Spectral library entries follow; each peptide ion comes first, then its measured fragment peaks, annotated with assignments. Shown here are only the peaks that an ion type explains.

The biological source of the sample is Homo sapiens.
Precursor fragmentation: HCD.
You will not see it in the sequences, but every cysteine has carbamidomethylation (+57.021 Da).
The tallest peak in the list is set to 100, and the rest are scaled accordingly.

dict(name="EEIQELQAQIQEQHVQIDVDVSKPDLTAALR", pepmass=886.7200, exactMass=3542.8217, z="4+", mz_values=np.array([200.104, 216.136, 231.099, 241.084, 242.152, 258.111, 259.095, 326.175, 353.185, 354.168, 371.194, 372.181, 441.250, 482.229, 500.239, 585.851, 611.272, 629.287, 692.898, 750.403, 788.087, 825.786, 856.498, 862.474, 868.466, 870.983, 892.150, 934.841, 972.535, 989.033, 1015.549, 1058.238, 1071.620, 1117.595, 1118.106, 1173.124, 1181.649, 1302.193, 1302.703]), intensity_values=np.array([8, 8, 8, 11, 37, 37, 63, 9, 8, 11, 39, 8, 9, 22, 19, 11, 27, 12, 12, 8, 9, 27, 100, 9, 25, 8, 56, 42, 41, 16, 43, 9, 21, 12, 27, 9, 8, 10, 29]), ion=["int(QA)", "int(SK)", "a2", "b2-18", "int(IQ)", "int(QE)", "b2", "int(PDL)", "int(EIQ-18)", "b3-18", "int(EIQ)", "b3", "int(LQAQ)", "b4-18", "b4", "y11^2", "b5-18", "b5", "y13^2", "y14^2", "y21^3", "y22^3", "y8", "y16-17^2", "y23^3", "y16^2", "y24^3", "y25^3", "y26^3", "y18^2", "y27^3", "y28^3", "y10", "y20^2", "y20^2 isotope", "y21-17^2", "y21^2", "y23^2", "y23^2 isotope"])
Chance of being right: 99%

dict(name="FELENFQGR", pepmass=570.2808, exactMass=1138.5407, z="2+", mz_values=np.array([120.082, 158.094, 175.119, 215.140, 232.141, 243.134, 244.093, 249.125, 276.135, 277.120, 360.202, 390.205, 507.272, 604.285, 621.313, 732.347, 733.330, 750.356, 863.442, 974.471, 975.456, 992.488]), intensity_values=np.array([84, 3, 3, 9, 13, 9, 2, 68, 2, 65, 15, 2, 16, 4, 50, 8, 8, 53, 100, 4, 3, 18]), ion=["immonium F", "y1-17", "y1", "int(EL-28)", "y2", "int(EL)", "int(EN)", "a2", "int(FQ)", "b2", "y3", "b3", "y4", "y5-17", "y5", "y6-18", "y6-17", "y6", "y7", "y8-18", "y8-17", "y8"])
Chance of being right: 99%

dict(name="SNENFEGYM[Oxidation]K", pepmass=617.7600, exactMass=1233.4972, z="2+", mz_values=np.array([120.081, 129.102, 130.086, 136.076, 147.113, 185.056, 202.083, 216.098, 230.149, 244.093, 294.148, 314.099, 331.123, 428.141, 450.235, 457.215, 514.232, 579.276, 609.239, 625.263, 643.274, 726.350, 790.341, 840.387, 904.375, 1033.431]), intensity_values=np.array([14, 13, 8, 7, 18, 44, 100, 8, 7, 42, 43, 18, 14, 13, 36, 9, 84, 16, 9, 12, 38, 31, 42, 33, 51, 30]), ion=["immonium F", "y1-18", "y1-17", "immonium Y", "y1", "b2-17", "b2", "int(NE-28)", "y2-64", "int(NE)", "y2", "b3-17", "b3", "b4-17", "y4-64", "y3", "y4", "y5-64", "p-17^2", "y5-18", "y5", "y6-64", "y6", "y7-64", "y7", "y8"])
Chance of being right: 90%